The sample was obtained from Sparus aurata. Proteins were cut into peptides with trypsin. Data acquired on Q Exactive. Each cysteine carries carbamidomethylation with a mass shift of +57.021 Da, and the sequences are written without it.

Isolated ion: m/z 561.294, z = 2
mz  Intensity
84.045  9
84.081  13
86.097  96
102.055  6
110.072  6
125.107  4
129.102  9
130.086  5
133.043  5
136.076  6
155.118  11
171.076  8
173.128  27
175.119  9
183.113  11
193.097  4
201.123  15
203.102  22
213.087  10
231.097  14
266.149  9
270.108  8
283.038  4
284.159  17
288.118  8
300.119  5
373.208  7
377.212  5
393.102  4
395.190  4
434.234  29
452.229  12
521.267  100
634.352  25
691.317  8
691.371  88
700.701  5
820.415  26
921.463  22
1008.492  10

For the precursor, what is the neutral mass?
1120.573 Da, obtained as 2 × (m/z − 1.00728).

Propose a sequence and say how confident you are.
LSTEGISGTTR (confidence 99%)

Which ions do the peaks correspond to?
mz,ion
521.267,y_5
86.097,Imm-L/I
691.371,y_7
434.234,y_4
173.128,a_2
820.415,y_8
634.352,y_6
203.102,int. TT
921.463,y_9
284.159,b_3-H2O
201.123,b_2
231.097,int. TE
452.229,y_9-H2O²⁺
183.113,b_2-H2O
213.087,int. TE-H2O
1008.492,y_10
84.045,Imm-E-H2O
175.119,y_1
270.108,int. TEG-H2O
288.118,int. TEG
102.055,Imm-E
377.212,y_3

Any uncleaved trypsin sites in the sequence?
The peptide contains none.

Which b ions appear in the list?
b2.